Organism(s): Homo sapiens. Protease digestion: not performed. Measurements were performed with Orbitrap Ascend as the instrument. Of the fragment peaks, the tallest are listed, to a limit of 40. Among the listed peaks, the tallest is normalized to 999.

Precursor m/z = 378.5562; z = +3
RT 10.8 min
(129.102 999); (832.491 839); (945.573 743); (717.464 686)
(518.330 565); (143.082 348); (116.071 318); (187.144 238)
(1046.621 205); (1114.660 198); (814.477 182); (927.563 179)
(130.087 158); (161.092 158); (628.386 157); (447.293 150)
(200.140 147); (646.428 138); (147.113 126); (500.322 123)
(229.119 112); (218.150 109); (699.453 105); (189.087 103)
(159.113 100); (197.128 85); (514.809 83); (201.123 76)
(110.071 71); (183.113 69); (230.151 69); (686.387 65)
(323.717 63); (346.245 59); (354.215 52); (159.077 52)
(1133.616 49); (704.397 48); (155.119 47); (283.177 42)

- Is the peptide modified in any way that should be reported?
  No modification to report.

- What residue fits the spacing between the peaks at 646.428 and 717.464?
  Observed difference: 71.036. Matching residue: alanine (A). Residue mass: 71.037.

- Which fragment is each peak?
  - 147.11: y1
- 218.15: y2
- 346.25: y3
- 447.29: y4
- 518.33: y5
- 646.43: y6
- 323.72: y6++
- 717.46: y7
- 832.49: y8
- 945.57: y9
- 1046.62: y10
- 189.09: b2
- 129.10: y1-H2O
- 130.09: y1-NH3
- 200.14: y2-H2O
- 201.12: y2-NH3
- 500.32: y5-H2O
- 699.45: y7-H2O
- 814.48: y8-H2O
- 927.56: y9-H2O
- 514.81: y10-H2O++
- 161.09: a2
- 229.12: int. LD
- 230.15: int. TK

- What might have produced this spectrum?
  - STLDAKATKAK (99%)

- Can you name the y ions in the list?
  y1, y2, y3, y4, y5, y6, y7, y8, y9 and y10.

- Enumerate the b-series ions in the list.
  b2.